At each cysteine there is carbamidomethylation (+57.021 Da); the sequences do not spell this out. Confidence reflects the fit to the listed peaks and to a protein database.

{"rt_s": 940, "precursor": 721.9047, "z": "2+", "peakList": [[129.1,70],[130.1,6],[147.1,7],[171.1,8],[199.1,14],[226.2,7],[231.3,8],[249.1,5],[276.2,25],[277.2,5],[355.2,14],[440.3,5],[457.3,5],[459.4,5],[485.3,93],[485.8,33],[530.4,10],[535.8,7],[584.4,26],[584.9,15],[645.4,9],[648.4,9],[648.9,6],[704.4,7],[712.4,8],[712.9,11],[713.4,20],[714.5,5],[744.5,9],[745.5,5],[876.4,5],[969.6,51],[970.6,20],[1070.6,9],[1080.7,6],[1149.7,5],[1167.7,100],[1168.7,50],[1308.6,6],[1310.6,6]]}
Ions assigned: 1167.7 [y12], 485.3 [y10++], 129.1 [y1-H2O], 969.6 [y10], 1168.7 [y12 isotope], 584.4 [y12++], 276.2 [b2], 970.6 [y10 isotope], 355.2 [b3-H2O], 712.9 [parent-H2O++], 530.4 [y6], 648.4 [y13++], 744.5 [y8], 645.4 [y7], 1070.6 [y11], 147.1 [y1], 535.8 [y11++], 745.5 [y8 isotope], 459.4 [y5], 457.3 [b4-NH3], 1149.7 [y12-H2O]
Peptide matches:
* FKPTPQVDAAAGLK - 99%
Chemical formula: C66H107N17O19
Mass error: +1.3 ppm
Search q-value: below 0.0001
Protein: Probable translation initiation factor IF-2 (infB, A9A2Z7)
Location: 296-309
Order not shown by the fragments: P5-Q6, A10-L13

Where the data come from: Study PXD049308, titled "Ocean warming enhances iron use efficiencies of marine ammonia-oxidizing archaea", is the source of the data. Source organism: Nitrosopumilus maritimus SCM1. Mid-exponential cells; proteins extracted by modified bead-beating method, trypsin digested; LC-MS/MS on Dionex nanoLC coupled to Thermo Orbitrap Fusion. Cleavage enzyme: trypsin. Recorded on Orbitrap Fusion. Fragments were measured at unit resolution, so match them within 0.5 m/z.